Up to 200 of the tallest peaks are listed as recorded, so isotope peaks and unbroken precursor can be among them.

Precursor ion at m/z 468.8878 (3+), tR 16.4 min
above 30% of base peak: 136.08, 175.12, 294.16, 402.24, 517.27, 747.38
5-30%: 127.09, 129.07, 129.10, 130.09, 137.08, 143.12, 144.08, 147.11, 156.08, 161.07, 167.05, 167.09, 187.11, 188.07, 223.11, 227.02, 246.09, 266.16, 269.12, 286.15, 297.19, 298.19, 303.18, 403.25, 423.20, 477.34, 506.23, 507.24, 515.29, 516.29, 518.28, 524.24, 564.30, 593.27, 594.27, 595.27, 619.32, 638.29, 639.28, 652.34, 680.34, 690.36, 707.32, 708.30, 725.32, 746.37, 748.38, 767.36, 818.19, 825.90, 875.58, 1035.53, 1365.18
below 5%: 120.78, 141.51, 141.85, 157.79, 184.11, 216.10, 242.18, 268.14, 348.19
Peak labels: 136.08: immonium Y, 137.08: immonium Y isotope, 167.09: a1+, 175.12: y1+, 216.10: internal TN, 266.16: a2+, 286.15: y2-NH3+, 294.16: b2+, 303.18: y2+, 402.24: y3+, 403.25: y3+ isotope, 423.20: b3+, 506.23: b4-H2O+, 507.24: b4-H2O+ isotope, 517.27: y4+, 518.28: y4+ isotope, 524.24: b4+, 638.29: b5+, 680.34: y5+, 725.32: b6+, 767.36: y6+
Assignment: [+57.0215]-HVETNSYDVQR
Confidence: 0.45
Other candidates: H[+57.0215]VETNSYDVQR (0.25); another sequence or form (0.30)

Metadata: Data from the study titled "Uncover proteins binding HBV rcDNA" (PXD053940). Origin (species): Homo sapiens. Conditions of this sample: strain: HepG2-NTCP-K7; material: cell extract; time: 5 min; extract: streptavidin bead pull-down, urea elution. Protein digestion was performed with trypsin. Fragmentation by HCD; spectra measured on Orbitrap Exploris 480.